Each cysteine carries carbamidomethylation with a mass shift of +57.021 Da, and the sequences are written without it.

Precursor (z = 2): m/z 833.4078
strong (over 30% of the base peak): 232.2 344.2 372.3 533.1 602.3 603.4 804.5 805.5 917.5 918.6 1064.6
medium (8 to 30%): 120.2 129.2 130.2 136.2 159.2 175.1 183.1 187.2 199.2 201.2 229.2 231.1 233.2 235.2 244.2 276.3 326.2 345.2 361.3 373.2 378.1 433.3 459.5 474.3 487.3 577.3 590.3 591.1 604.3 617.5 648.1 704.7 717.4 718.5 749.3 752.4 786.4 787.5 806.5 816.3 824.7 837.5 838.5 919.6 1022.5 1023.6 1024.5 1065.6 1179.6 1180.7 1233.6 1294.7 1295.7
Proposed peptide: (-17.03)-QFIDDFLSDKLEGR
P(correct): 99%
Chemical formula: C75H112N18O25; Calculated monoisotopic mass: 1664.8046 Da; Mass error: -2.1 ppm; Explained intensity: 68%; Cleavages seen: 11 of 13; Organism: Exaiptasia diaphana; Measured neutral mass: 1664.801 Da; Order not fixed by the main ion series: Q1-F2, D9-K10
Assignments: immonium F at 120.2, y1 at 175.1, a2 at 231.1, y2 at 232.2, a3 at 344.2, y3 at 361.3, b3 at 372.3, b3 isotope at 373.2, y8²⁺ at 459.5, y4 at 474.3, b4 at 487.3, y9²⁺ at 533.1, y10²⁺ at 590.3, b5 or y5 at 602.3, y11²⁺ at 648.1, y12²⁺ at 704.7, y6 at 717.4, y6 isotope at 718.5, b6 at 749.3, y7 at 804.5, y7 isotope at 805.5, precursor-H2O²⁺ at 824.7, y8 at 917.5, y8 isotope at 918.6, y9 at 1064.6, y9 isotope at 1065.6, y10 at 1179.6, y10 isotope at 1180.7, y11 at 1294.7, y11 isotope at 1295.7

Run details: Taxonomy: Exaiptasia diaphana. The study asks how the identity of the dinoflagellate symbiont (native Breviolum minutum versus non-native Symbiodinium microadriaticum or Durusdinium trenchii) shapes the host proteome and metabolome response of the anemone Aiptasia to heat stress. Inoculated anemones were kept at control temperature or ramped to 32 °C, with 5 replicate jars per symbiont and temperature, and the host fraction was analysed. Host fraction separated from symbionts by centrifugation, freeze-dried; proteins from metabolite-extraction pellet by filter-aided prep (SDC, reduction, alkylation, trypsin), C18 desalting; nanoLC C18 gradient, Orbitrap Fusion Lumos DDA top-20 HCD, ion-trap MS2. Experimental condition: material: host tissue fraction (symbionts removed). Protease: trypsin. For these measurements the instrument was Orbitrap Fusion Lumos and fragmentation was done by HCD. Fragment tolerance: 0.5 m/z.